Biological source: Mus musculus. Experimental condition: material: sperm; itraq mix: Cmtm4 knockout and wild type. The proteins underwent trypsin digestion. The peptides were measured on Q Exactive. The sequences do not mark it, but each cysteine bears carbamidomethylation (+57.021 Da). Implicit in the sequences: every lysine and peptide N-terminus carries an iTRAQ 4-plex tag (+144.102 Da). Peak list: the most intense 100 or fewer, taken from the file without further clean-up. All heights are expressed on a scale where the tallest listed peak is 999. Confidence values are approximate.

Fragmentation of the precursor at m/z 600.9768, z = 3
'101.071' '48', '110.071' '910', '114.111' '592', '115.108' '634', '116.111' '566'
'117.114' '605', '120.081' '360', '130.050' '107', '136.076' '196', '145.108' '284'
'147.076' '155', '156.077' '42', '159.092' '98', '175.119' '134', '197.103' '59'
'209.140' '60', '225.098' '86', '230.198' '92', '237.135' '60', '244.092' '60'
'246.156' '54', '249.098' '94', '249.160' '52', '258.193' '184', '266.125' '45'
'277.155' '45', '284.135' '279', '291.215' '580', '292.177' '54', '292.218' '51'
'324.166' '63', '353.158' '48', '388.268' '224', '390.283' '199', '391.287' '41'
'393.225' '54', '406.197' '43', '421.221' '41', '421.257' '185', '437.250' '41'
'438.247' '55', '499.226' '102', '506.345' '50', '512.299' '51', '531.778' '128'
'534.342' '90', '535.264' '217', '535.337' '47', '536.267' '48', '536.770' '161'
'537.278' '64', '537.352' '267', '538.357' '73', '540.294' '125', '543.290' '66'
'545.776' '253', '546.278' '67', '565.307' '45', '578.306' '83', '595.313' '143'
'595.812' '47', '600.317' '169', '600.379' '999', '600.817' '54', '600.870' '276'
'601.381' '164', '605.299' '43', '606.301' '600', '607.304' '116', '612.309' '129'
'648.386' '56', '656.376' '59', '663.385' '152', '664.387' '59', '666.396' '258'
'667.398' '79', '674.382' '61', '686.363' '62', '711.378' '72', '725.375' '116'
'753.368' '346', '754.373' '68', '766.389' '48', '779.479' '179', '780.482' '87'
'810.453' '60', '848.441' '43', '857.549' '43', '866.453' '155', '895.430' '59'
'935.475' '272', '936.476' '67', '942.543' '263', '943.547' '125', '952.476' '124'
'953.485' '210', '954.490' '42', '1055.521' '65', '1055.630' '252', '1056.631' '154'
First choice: FENAFLSHVISQHQ
Estimated confidence: very strong, 99%
PTMs: only the fixed ones
Calculated mass: 1799.9077 Da
Explained intensity: 54%
Order taken from the database: S11-Q12
Identified fragments:
101.071	immonium Q
110.071	immonium H
114.111	tag reporter
115.108	tag reporter
116.111	tag reporter
117.114	tag reporter
120.081	immonium F
130.050	y1-NH3
145.108	tag ion
147.076	y1
197.103	internal-SH-CO
209.140	internal-HV-CO
225.098	internal-SH
237.135	internal-HV
244.092	internal-EN
266.125	y2-H2O
284.135	y2
292.177	b1
324.166	internal-SHV
353.158	internal-SQH
393.225	a2
421.221	b2
437.250	internal-LSHV
499.226	y4
535.264	b3
536.267	b3 M+1
536.770	b8-H2O 2+
545.776	b8 2+
546.278	b8 2+ M+1
578.306	a4
595.313	b9 2+
595.812	b9 2+ M+1
606.301	b4
607.304	b4 M+1
612.309	y5
686.363	b11-H2O 2+
711.378	y6
725.375	a5
753.368	b5
754.373	b5 M+1
848.441	y7
866.453	b6
935.475	y8
936.476	y8 M+1
953.485	b7
954.490	b7 M+1